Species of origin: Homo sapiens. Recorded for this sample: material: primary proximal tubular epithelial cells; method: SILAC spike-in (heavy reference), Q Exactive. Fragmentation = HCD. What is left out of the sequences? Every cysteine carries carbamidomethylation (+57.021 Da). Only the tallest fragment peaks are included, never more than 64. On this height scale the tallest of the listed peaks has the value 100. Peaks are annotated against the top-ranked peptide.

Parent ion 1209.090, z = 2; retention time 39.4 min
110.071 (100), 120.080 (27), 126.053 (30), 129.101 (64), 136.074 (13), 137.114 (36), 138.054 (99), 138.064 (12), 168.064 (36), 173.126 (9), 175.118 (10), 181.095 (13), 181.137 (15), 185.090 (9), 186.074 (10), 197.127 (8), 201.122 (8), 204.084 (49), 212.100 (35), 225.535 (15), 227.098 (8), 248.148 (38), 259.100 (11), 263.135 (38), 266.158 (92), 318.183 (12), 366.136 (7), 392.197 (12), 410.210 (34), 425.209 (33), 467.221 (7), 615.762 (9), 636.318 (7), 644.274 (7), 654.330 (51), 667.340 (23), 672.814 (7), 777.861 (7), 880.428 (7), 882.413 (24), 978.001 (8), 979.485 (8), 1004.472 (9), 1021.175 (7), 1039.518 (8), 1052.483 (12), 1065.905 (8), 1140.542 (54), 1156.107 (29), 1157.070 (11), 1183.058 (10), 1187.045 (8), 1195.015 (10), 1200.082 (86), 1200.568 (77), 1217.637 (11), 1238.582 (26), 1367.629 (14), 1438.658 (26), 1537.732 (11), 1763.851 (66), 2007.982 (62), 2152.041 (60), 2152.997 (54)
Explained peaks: y1 175.118; y3 425.209; y5 667.340; y8 1052.483; y10 1238.582; y11 1367.629; y12 1438.658; y13 1537.732; y15 1763.851; y15^2 882.413; y17 2007.982; y17^2 1004.472; y19 2152.041; y20^2 1140.542; b2 266.158; b4 410.210; b6 654.330; b8 880.428; b9 979.485; b2-H2O 248.148; b4-H2O 392.197; b6-H2O 636.318; precursor-H2O^2 1200.082; precursor-NH3^2 1200.568; int. SP 185.090; int. PE 227.098; H immonium 110.071; F immonium 120.080; Y immonium 136.074
Rank 1: HKGSPFPEVAESVQQELESYR
Confidence: 99%
Formula: C106H161N29O36 | Calculated mass: 2416.1659 Da | Cleavages seen: 12 of 20 | Source protein: Sec1 family domain-containing protein 1 (SCFD1, Q8WVM8) | Organism: Homo sapiens | Precursor neutral mass: 2416.165 Da | Residues the ladder does not order: G3-S4, P5-F6, P7-E8, S12-V13, Q14-E16, L17-E18, S19-Y20